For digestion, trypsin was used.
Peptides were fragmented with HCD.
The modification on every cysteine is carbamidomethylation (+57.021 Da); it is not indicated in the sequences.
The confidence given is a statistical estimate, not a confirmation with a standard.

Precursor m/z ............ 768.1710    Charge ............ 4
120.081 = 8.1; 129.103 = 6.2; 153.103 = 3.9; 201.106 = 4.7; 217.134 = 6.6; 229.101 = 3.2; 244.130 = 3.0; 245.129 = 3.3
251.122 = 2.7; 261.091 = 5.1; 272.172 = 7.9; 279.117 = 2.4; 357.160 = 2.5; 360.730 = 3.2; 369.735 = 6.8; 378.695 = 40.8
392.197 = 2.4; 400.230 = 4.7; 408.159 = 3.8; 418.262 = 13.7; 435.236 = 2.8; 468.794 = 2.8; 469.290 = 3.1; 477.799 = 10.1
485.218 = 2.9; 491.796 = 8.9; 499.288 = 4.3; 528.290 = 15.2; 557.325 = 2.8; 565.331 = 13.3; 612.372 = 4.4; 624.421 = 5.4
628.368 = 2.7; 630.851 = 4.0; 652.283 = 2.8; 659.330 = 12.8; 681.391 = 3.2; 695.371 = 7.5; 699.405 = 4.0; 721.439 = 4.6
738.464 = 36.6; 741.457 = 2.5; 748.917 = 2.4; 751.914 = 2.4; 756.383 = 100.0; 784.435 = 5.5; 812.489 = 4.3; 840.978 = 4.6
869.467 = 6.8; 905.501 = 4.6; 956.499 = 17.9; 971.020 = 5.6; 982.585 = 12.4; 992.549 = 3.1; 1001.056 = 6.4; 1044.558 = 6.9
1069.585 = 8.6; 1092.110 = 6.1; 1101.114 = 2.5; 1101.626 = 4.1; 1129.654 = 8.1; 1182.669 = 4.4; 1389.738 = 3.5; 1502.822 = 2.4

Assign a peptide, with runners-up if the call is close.
QIRILNPFFMEIAADKLLSLPMQQPR
Chance of being right: 0.99

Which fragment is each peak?
immonium F (120.081), int PM-CO (201.106), int PF-CO (217.134), int PM (229.101), int DK (244.130), int PF (245.129), int FM-CO (251.122), int ME (261.091), y2 (272.172), int FM (279.117), int PMQ (357.160), b6-H2O²⁺ (360.730), b6²⁺ (369.735), y6²⁺ (378.695), int PFF (392.197), y3 (400.230), int FME (408.159), b7²⁺ (418.262), y7²⁺ (435.236), int PMQQ (485.218), b8²⁺ (491.796), y4 (528.290), b9²⁺ (565.331), b5 (624.421), b10²⁺ (630.851), int PFFME (652.283), y5 (659.330), b11²⁺ (695.371), b6-NH3 (721.439), b6 (738.464), y13²⁺ (748.917), b12²⁺ (751.914), y6 (756.383), y14²⁺ (784.435), y15²⁺ (840.978), y7 (869.467), y16²⁺ (905.501), y8 (956.499), y17²⁺ (971.020), b8 (982.585), b17-NH3²⁺ (992.549), b17²⁺ (1001.056), y18²⁺ (1044.558), y9 (1069.585), b19-H2O²⁺ (1092.110), b19²⁺ (1101.114), b9 (1129.654), y10 (1182.669), b11 (1389.738), b12 (1502.822)

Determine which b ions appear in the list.
b5, b6, b7, b8, b9, b10, b11, b12, b17 and b19.

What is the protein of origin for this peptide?
CMP-N-acetylneuraminate-beta-galactosamide-alpha-2,3-sialyltransferase 4 (ST3GAL4, Q11206), residues 228 to 253.

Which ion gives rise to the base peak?
Ion y6 is the peak at m/z 756.383: the last 6 residues (PMQQPR), charge 1+.